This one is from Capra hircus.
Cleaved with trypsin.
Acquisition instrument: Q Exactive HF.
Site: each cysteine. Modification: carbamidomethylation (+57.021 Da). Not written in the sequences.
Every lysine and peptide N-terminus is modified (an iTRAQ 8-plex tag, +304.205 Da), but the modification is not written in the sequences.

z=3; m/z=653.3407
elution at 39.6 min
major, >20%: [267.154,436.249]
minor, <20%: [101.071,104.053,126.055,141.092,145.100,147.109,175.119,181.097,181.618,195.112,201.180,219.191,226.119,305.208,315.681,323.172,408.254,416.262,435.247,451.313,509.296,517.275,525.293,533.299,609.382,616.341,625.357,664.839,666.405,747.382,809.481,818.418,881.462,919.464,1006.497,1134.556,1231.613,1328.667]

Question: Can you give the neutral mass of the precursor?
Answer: 1957.000 Da, from (m/z − 1.00728) × 3.

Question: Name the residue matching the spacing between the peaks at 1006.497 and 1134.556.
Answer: Taking the difference yields 128.059, in agreement with glutamine (Q), residue mass 128.059.

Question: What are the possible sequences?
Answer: MPPPPQSTAMAEQLR
Reliability: secure, 99%
Could also be: none

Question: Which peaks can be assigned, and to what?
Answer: {"y1": 175.119, "y3": 416.262, "y5": 616.341, "y6": 747.382, "y7": 818.418, "y8": 919.464, "y9": 1006.497, "y10": 1134.556, "y11": 1231.613, "y12": 1328.667, "y12^2+": 664.839, "b1": 436.249, "a1": 408.254, "int(PP)": 195.112, "int(PQ)": 226.119, "int(PPQ)": 323.172, "int(PPPPQ)": 517.275, "immonium Q": 101.071, "immonium M": 104.053}

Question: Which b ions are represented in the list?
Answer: b1.

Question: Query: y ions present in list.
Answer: y1, y3, y5, y6, y7, y8, y9, y10, y11 and y12.